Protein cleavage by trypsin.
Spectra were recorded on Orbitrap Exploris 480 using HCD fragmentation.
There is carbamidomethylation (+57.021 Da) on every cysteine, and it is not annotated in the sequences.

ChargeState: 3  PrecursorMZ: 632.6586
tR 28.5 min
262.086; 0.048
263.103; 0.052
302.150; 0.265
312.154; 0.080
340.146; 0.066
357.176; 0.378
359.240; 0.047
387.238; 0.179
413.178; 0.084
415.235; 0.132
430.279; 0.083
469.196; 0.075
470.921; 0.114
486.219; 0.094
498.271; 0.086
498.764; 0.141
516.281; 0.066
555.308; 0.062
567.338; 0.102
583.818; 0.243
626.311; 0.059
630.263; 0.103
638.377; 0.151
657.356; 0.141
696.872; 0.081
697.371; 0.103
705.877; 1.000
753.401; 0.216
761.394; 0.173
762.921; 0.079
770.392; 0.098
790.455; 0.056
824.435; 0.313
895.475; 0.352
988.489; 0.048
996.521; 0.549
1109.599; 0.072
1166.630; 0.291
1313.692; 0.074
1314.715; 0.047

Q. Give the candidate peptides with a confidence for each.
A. DQLEPFGLTAADAHAALR
Confidence: 99%
Other contenders: none found

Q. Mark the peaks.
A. y3 359.240, y4 430.279, y5 567.338, y6 638.377, y7 753.401, y8 824.435, y9 895.475, y10 996.521, y10 2+ 498.764, y11 1109.599, y11 2+ 555.308, y12 1166.630, y12 2+ 583.818, y13 1313.692, y13 2+ 657.356, y14 2+ 705.877, y15 2+ 770.392, b3 357.176, b4 486.219, y14-H2O 2+ 696.872, y14-NH3 2+ 697.371, y15-H2O 2+ 761.394, b3-NH3 340.146, b4-NH3 469.196, internal PFG 302.150, internal PFGL 415.235, internal PFGLT 516.281

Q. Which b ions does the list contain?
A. b3 and b4.